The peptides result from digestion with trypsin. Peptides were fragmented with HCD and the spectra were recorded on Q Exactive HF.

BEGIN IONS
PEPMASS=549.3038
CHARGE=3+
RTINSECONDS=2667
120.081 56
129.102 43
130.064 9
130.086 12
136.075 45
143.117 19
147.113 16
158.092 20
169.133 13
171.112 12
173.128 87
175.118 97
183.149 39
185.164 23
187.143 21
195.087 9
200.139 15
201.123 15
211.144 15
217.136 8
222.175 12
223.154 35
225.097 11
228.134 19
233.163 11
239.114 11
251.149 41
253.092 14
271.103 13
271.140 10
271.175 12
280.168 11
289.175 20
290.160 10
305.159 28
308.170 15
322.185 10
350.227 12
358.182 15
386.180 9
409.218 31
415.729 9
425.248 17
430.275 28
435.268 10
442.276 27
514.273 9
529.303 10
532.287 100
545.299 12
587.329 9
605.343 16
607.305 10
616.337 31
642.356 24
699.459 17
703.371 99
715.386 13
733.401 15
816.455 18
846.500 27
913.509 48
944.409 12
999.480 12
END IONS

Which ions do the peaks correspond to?
175.118  y1
442.276  y4
529.303  y5
616.337  y6
703.371  y7
816.455  y8
913.509  y9
171.112  b2
308.170  b3
409.218  b4
605.343  b6
733.401  b7
415.729  b8^2
158.092  y1-NH3
271.175  y2-NH3
425.248  y4-NH3
290.160  b3-H2O
587.329  b6-H2O
715.386  b7-H2O
143.117  a2

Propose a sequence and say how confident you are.
GLHTPVQPLSSSPGLR
How sure: near certain, 99%

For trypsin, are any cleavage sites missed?
It has none.

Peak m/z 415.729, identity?
Ion b8^2 is the peak at m/z 415.729: the first 8 residues (GLHTPVQP), charge 2+.

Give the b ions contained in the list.
b2, b3, b4, b6, b7 and b8.